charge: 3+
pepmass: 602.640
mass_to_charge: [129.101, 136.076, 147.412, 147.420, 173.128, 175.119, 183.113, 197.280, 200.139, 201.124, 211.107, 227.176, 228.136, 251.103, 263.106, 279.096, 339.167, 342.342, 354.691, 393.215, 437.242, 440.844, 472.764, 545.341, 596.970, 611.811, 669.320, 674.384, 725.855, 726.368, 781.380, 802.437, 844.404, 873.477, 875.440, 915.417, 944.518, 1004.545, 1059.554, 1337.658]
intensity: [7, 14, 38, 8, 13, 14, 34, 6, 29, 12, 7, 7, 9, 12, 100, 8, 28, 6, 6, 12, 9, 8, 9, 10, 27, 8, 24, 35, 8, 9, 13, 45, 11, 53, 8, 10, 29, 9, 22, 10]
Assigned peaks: 873.477: y7, 802.437: y6, 674.384: y5, 200.139: a2, 944.518: y8, 339.167: b3-NH3, 596.970: prec-NH3 3+, 669.320: y11 2+, 1059.554: y9, 136.076: imm Y, 175.119: y1, 781.380: y13-NH3 2+, 393.215: y6-NH3 2+, 251.103: internal-DY-CO, 545.341: y4, 915.417: b8-H2O, 1337.658: y11, 472.764: y8 2+, 437.242: y7 2+, 228.136: b2, 725.855: y12 2+, 611.811: y10 2+, 279.096: internal-DY, 211.107: b2-NH3
ID: QVQLDYDAAQEEIKR
Conf.: 99%
Modifications: none
Theoretical neutral mass: 1804.8955 Da
Intensity explained: 61%
Bonds covered: 11 of 14
Protein match: Mitotic spindle assembly checkpoint protein MAD1 (LOC113504159, A0A7E5WPQ0)
Taxon: Trichoplusia ni
Residues whose order the peaks leave open: Q1-V2, E12-K14

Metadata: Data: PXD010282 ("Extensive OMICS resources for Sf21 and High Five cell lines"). Species listed for the study: Spodoptera frugiperda and Trichoplusia ni. For digestion, trypsin was used. Fragments with a clear isotope pattern were recalculated as singly charged ions.